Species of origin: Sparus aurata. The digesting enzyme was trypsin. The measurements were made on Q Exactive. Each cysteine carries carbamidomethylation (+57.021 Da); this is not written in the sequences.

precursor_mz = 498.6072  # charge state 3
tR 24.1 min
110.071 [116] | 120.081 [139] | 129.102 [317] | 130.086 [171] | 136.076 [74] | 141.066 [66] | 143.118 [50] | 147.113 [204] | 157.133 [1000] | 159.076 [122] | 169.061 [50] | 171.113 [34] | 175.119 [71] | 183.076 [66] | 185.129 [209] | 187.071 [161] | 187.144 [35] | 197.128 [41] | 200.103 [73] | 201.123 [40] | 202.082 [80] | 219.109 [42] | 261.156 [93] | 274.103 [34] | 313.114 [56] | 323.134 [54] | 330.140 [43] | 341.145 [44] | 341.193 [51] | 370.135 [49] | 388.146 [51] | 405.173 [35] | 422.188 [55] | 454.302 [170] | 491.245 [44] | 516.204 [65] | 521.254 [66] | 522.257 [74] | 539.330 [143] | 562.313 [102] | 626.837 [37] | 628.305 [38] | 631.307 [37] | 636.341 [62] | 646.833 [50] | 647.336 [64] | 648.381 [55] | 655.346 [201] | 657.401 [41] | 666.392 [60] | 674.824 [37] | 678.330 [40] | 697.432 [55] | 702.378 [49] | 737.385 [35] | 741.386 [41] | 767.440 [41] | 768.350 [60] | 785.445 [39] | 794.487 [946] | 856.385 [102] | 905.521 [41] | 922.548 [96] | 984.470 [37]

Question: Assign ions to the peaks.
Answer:
147.113: y1 +K
454.302: y4 +PPL
697.432: y6 +SR
794.487: y7 +P
922.548: y8 +Q
562.313: y10²⁺ +SN
626.837: y11²⁺ +E
655.346: y12²⁺ +G
185.129: b2 +AL
129.102: y1-H2O
130.086: y1-NH3
905.521: y8-NH3
646.833: y12-NH3²⁺
157.133: a2
143.118: int LG-CO
159.076: int GE-CO
169.061: int GE-H2O
171.113: int LG
187.071: int GE
202.082: int SN
274.103: int GES
330.140: int SNQ
341.193: int PSR
388.146: int GESN
648.381: int PSRPPL
647.336: y12-NH3²⁺ isotope

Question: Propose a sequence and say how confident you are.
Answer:
  ALGESNQPSRPPLK, probability 99%

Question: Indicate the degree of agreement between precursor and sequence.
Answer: m/z (calc) = 498.6072; error = 0.0 ppm.

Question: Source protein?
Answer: Transmembrane protein 214 (TMEM214, A0A671U0S2), residues 41 to 54.

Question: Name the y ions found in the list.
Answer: y1, y4, y6, y7, y8, y10, y11 and y12.

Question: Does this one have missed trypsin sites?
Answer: Missed sites: 0.